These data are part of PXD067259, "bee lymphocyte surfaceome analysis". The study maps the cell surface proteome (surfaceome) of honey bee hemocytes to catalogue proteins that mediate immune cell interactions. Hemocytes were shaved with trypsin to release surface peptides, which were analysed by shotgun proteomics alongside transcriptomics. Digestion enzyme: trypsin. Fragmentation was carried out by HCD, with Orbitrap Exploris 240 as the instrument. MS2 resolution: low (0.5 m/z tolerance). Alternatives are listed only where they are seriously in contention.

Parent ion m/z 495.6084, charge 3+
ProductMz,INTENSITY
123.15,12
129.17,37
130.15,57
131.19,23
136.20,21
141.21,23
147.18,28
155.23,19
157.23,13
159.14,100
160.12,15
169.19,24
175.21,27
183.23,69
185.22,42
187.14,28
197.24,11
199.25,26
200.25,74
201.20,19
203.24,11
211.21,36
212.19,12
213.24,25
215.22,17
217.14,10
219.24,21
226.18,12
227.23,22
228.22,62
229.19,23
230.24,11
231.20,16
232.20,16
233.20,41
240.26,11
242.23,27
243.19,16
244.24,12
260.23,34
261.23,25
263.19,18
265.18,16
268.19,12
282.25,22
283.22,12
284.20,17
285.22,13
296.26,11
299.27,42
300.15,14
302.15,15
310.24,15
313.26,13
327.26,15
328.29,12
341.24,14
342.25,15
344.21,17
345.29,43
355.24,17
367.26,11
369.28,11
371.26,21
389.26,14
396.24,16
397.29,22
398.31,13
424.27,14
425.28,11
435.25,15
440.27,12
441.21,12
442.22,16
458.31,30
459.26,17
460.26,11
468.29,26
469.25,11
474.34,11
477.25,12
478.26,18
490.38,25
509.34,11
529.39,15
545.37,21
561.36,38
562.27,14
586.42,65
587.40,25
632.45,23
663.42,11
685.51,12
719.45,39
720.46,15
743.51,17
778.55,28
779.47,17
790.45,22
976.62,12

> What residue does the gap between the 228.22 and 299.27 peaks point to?
The gap comes to 71.05. The residue that fits is alanine (A), residue mass 71.04.

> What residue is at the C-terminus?
Lysine, K.

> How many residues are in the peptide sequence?
14 residues.

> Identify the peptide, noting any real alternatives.
NLAPIWASAATELK
Certainty: 99%

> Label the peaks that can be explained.
imm(W) (159.14), a2 (200.25), b2 (228.22), b3 (299.27), y7 (719.45), y5 (561.36), y1-H2O (129.17), b2-NH3 (211.21), y2 (260.23), y1 (147.18), y2-H2O (242.23), y4 (490.38), y6 (632.45), y8 (790.45), b3-NH3 (282.25), y3-H2O (371.26), y10++ (545.37), b4 (396.24), y7 isotope (720.46), y3 (389.26), y5 isotope (562.27), y9 (976.62), b5 (509.34)

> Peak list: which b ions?
b2, b3, b4 and b5.